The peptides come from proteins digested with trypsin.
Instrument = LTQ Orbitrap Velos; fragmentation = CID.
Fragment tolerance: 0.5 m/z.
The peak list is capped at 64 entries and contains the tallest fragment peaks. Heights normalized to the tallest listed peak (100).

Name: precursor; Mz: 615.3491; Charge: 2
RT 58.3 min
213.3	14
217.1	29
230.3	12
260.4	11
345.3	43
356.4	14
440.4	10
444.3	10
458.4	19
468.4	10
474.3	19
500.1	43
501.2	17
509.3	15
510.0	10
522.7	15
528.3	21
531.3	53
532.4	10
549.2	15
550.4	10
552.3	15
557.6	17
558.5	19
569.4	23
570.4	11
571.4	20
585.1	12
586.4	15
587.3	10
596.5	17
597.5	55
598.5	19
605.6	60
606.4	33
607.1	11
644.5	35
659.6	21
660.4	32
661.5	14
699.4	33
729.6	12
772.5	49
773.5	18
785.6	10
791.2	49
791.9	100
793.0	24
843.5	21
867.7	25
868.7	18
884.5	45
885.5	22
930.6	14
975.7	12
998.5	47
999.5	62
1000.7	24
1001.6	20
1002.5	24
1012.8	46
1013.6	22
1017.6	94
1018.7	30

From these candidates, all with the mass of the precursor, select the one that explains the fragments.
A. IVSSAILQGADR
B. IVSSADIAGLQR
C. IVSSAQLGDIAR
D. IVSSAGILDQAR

Chosen: C (IVSSAQLGDIAR). Match counts for b and y ions: 10 for A, 8 for B, 13 for C and 8 for D.

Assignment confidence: very strong, 99%
Assigned peaks: 474.3 y4, 531.3 y5, 644.5 y6, 772.5 y7, 843.5 y8, 930.6 y9, 1017.6 y10, 509.3 y10²⁺, 213.3 b2, 458.4 b5, 586.4 b6, 699.4 b7, 569.4 b6-NH3, 532.4 y5+i, 570.4 b6-NH3+i, 773.5 y7+i, 1018.7 y10+i